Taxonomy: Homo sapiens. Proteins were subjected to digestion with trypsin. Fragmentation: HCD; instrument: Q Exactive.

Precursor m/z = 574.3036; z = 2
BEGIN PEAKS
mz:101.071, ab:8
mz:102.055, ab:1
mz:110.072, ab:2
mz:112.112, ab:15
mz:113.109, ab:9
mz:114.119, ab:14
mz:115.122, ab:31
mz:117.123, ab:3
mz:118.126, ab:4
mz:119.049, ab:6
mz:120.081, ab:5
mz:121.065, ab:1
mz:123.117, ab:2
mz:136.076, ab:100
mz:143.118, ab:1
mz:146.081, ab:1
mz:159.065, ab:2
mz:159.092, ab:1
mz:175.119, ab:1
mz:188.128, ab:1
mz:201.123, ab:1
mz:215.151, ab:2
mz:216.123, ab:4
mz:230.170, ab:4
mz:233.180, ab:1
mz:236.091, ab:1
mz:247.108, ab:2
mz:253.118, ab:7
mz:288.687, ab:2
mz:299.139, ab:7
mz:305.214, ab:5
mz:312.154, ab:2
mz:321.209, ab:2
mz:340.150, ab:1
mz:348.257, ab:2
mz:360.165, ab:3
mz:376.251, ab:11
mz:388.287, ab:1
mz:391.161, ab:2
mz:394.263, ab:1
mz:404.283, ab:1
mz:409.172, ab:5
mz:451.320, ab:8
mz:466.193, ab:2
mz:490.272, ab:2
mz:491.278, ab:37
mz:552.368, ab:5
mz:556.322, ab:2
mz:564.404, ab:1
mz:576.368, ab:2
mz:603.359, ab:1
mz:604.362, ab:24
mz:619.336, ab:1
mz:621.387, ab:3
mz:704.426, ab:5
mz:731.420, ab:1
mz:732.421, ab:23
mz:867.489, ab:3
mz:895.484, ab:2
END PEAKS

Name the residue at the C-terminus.
Alanine, A.

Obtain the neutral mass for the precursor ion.
The neutral mass is 1146.593 Da, from (m/z − 1.00728) × 2.

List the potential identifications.
[+304.2071]-AN[+0.9840]LQYYA (confidence 95%)

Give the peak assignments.
immonium Q 101.071, immonium Y 136.076, y2 253.118, tag ion 305.214, a1 348.257, b1 376.251, b2 491.278, a3 576.368, b3 604.362, a4 704.426, b4 732.421, a5 867.489, b5 895.484

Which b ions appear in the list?
b1, b2, b3, b4 and b5.

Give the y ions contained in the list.
y2.

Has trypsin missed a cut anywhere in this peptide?
Missed sites: 0.

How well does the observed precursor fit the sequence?
The computed m/z is 574.3014; the error is therefore +3.9 ppm.